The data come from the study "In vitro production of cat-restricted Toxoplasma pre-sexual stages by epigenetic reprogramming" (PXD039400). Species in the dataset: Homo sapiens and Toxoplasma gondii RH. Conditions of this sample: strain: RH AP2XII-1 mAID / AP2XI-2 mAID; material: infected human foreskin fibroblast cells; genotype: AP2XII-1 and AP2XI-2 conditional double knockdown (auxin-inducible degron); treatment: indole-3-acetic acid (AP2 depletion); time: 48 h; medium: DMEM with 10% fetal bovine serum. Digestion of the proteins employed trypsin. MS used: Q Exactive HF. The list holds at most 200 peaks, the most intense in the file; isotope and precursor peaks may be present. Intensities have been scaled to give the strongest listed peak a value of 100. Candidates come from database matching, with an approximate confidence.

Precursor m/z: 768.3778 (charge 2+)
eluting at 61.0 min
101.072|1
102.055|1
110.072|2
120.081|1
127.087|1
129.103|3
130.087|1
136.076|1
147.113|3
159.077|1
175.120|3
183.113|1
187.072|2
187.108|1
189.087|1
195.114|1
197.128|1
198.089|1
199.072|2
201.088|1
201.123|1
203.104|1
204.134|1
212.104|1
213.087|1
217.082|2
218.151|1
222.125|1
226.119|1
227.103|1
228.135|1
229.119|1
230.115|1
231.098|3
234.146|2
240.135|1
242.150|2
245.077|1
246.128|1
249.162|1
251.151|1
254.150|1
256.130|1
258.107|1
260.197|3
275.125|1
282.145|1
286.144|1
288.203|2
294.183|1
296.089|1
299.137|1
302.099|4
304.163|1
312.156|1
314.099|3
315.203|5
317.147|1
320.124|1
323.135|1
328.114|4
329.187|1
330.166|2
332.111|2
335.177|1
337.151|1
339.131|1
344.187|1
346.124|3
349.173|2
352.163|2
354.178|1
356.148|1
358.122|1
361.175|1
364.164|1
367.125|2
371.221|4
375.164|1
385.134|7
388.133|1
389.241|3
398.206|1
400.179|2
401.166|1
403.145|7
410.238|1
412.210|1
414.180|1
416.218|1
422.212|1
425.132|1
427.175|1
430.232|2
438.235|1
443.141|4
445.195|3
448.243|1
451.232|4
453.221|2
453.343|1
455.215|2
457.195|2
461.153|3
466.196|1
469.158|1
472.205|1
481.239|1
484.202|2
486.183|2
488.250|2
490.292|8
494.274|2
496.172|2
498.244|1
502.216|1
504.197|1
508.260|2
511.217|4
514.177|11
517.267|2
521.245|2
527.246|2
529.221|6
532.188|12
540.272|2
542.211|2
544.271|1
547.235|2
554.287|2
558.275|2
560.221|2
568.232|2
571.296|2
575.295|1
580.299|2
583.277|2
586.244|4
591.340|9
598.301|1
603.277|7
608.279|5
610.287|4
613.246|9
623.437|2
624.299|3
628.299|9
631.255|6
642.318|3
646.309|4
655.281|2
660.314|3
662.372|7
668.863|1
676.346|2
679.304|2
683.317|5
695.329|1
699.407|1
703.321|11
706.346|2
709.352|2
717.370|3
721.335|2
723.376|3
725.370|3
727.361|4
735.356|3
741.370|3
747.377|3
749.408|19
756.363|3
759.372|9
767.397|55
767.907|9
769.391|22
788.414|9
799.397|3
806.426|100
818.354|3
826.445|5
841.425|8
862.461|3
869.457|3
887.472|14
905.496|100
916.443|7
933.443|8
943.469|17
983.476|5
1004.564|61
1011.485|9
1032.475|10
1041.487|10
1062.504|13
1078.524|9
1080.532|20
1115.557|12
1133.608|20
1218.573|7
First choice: ADDTEVVGSATTELK (near certain)
Mods: none
Formula: C63H106N16O28
Error: +3.1 ppm
Explained intensity: 48%
Bond coverage: 13 of 14
Protein match: Uncharacterized protein (BN1205_103660, V5B7N3)
Observed mass: 1534.741 Da
Residues the ladder does not order: A1-D2
Fragment ions:
* 102.055 = imm. E
* 129.103 = y1-H2O
* 130.087 = y1-NH3
* 147.113 = y1
* 159.077 = a2
* 187.072 = b2
* 189.087 = internal DT-CO
* 199.072 = internal DT-H2O
* 201.123 = internal EV-CO
* 203.104 = internal TT
* 213.087 = internal TE-H2O
* 217.082 = internal DT
* 229.119 = internal EV
* 231.098 = internal TE
* 260.197 = y2
* 302.099 = b3
* 312.156 = internal TEV-H2O
* 314.099 = internal DDT-H2O
* 317.147 = internal GSAT
* 328.114 = internal DTE-H2O
* 330.166 = internal TEV
* 332.111 = internal DDT
* 346.124 = internal DTE
* 361.175 = internal SATT
* 385.134 = b4-H2O
* 389.241 = y3
* 403.145 = b4
* 445.195 = internal DTEV
* 461.153 = internal DDTE
* 490.292 = y4
* 494.274 = y10-NH3^2
* 504.197 = a5
* 514.177 = b5-H2O
* 532.188 = b5
* 591.340 = y5
* 613.246 = b6-H2O
* 631.255 = b6
* 662.372 = y6
* 749.408 = y7
* 759.372 = precursor-H2O^2
* 788.414 = y8-H2O
* 806.426 = y8
* 905.496 = y9
* 1004.564 = y10
* 1133.608 = y11